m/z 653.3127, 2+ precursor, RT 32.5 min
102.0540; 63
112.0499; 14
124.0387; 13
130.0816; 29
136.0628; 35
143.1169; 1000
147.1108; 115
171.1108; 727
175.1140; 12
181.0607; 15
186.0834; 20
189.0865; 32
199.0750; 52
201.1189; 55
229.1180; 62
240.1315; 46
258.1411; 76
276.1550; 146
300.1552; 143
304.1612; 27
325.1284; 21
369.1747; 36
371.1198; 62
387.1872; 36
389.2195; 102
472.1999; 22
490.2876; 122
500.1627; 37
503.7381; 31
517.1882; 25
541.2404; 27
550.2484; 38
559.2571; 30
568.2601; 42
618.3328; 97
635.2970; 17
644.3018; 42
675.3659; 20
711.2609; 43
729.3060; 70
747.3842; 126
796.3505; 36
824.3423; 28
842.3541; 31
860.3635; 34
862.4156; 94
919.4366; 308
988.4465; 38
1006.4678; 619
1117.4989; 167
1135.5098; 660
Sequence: AVESGDEQTIEK
Estimated confidence: 0.99
Mods: none
Calculated monoisotopic mass: 1304.6096 Da
Precursor mass error: +1.0 ppm
Explained intensity: 81%
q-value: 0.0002
Residues the ladder does not order: A1-V2, E7-Q8, T9-I10
Peaks accounted for:
143.1169,a2
171.1108,b2
1135.5098,y10
1006.4678,y9
919.4366,y8
1117.4989,y10-H2O
276.1550,y2
300.1552,b3
747.3842,y6
490.2876,y4
147.1108,y1
862.4156,y7
258.1411,y2-H2O
102.0540,imm(E)
229.1180,internal VE
568.2601,y10 2+
644.3018,parent-H2O 2+
369.1747,b4-H2O
387.1872,b4
503.7381,y9 2+
559.2571,y10-H2O 2+

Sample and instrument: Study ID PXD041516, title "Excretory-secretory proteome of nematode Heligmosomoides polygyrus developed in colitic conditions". Sampled organism(s): Heligmosomoides polygyrus bakeri. The sample: material: excretory-secretory products; time: L4 stage (6 days post infection). The enzyme used for digestion was trypsin. Instrument | LTQ Orbitrap Elite.